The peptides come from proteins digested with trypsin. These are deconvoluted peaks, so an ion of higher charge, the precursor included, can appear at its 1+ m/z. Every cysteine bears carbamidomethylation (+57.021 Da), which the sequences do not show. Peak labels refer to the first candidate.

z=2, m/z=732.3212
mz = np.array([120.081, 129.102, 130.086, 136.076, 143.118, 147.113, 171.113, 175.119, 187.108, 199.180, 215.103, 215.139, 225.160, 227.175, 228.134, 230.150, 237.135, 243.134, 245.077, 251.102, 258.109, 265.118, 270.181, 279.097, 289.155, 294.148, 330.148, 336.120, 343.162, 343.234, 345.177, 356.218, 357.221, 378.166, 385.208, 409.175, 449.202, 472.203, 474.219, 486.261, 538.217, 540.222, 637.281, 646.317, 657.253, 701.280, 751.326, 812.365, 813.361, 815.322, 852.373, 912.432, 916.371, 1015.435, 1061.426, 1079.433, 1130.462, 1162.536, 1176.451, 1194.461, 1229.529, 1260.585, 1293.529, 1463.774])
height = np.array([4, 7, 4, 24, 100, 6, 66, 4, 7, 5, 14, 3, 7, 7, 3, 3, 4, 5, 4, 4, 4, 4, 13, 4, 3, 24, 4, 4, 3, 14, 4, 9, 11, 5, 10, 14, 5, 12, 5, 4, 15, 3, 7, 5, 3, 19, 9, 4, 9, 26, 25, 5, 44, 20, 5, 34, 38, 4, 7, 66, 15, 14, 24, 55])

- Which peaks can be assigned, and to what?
  - 129.10: y1-H2O
- 130.09: y1-NH3
- 136.08: imm(Y)
- 143.12: a2
- 147.11: y1
- 171.11: b2
- 187.11: VD-CO internal
- 215.10: VD internal
- 230.15: y2-CH4SO
- 245.08: ED internal
- 251.10: DY-CO internal
- 265.12: YT internal
- 270.18: b3
- 279.10: DY internal
- 294.15: y2
- 345.18: y3-CH4SO
- 378.17: VDY internal
- 385.21: b4
- 409.18: y3
- 474.22: y4-CH4SO
- 538.22: y4
- 540.22: y8++
- 637.28: y5-CH4SO
- 701.28: y5
- 751.33: y6-CH4SO
- 815.32: y6
- 852.37: y7-CH4SO
- 916.37: y7
- 1015.44: y8-CH4SO
- 1061.43: y8-H2O
- 1079.43: y8
- 1130.46: y9-CH4SO
- 1176.45: y9-H2O
- 1194.46: y9
- 1229.53: y10-CH4SO
- 1293.53: y10

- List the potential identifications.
  GIVDYTNYEDM[Oxidation]K [99%]

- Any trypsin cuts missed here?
  Zero missed sites.